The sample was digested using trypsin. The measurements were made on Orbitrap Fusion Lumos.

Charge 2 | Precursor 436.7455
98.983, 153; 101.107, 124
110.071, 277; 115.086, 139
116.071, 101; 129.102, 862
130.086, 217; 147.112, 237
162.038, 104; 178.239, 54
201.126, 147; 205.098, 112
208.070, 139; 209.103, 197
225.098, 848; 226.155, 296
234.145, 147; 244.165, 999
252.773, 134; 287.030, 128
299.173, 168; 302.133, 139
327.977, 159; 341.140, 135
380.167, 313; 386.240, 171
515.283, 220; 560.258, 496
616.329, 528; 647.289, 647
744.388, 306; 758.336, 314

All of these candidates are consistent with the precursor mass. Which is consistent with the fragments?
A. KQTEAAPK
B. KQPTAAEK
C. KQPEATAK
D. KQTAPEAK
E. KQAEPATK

KQTEAAPK, candidate A. b and y ion matches: 6 for A, 4 for B, 3 for C, 4 for D and 3 for E.

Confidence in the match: high
Labelled peaks: 244.17 y2+ | 129.10 y1-H2O+ | 616.33 y6+ | 744.39 y7+ | 226.16 y2-H2O+ | 147.11 y1+ | 515.28 y5+ | 130.09 y1-NH3+ | 386.24 y4+ | 302.13 internal TEA | 101.11 a1+